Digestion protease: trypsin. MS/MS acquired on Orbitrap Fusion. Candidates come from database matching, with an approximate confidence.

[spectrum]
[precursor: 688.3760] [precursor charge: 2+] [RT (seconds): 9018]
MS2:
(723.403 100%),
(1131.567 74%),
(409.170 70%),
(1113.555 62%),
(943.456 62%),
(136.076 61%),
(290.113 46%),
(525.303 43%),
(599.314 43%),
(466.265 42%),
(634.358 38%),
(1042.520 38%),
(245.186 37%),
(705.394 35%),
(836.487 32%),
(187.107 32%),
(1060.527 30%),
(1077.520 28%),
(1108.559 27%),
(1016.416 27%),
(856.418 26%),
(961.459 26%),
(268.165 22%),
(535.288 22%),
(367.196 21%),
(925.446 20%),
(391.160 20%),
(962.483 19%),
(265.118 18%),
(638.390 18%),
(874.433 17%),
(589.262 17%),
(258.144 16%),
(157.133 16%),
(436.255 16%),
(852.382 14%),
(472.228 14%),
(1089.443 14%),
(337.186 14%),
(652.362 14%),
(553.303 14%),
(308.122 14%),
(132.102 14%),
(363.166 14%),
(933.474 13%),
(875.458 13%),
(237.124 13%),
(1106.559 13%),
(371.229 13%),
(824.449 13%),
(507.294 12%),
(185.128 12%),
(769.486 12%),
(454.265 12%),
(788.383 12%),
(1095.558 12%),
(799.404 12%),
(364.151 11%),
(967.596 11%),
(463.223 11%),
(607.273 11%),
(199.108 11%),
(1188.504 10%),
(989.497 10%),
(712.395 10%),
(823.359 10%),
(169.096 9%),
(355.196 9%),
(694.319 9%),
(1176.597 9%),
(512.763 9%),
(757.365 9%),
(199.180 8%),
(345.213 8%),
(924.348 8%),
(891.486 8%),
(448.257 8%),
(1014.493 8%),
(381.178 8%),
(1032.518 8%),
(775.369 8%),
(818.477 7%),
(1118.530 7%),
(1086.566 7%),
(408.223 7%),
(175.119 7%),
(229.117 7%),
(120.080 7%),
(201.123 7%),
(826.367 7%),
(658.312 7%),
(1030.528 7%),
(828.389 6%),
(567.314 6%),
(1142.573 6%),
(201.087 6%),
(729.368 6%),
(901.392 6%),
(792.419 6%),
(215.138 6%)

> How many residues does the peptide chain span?
14 amino acid residues.

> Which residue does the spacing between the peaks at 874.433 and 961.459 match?
Observed difference: 87.026. Matching residue: serine (S). Residue mass: 87.032.

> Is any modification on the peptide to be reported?
No.

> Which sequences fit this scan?
GSYTPTPAVSVAIL
ID confidence: almost certain, 99%

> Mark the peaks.
y(1) 132.102; imm Y 136.076; y(2) 245.186; internal-AVS 258.144; internal-PAV 268.165; b(3)-H2O 290.113; b(3) 308.122; internal-PAVS 355.196; internal-PTPA 367.196; internal-SVAI 371.229; a(4) 381.178; b(4)-H2O 391.160; b(4) 409.170; internal-PAVSV 454.265; internal-PTPAV 466.265; internal-PAVSVA 525.303; b(6)-H2O 589.262; b(6) 607.273; y(8) 769.486; b(8) 775.369; b(9)-H2O 856.418; b(9) 874.433; b(10)-H2O 943.456; b(10) 961.459; y(10) 967.596; b(11)-H2O 1042.520; b(11) 1060.527; b(12)-H2O 1113.555; b(12) 1131.567

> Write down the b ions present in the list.
b3, b4, b6, b8, b9, b10, b11 and b12.

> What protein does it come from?
Phosphoglucomutase (pgm, A0A2X0VD07), residues 129 to 142 (other genes whose proteins hold it: 3).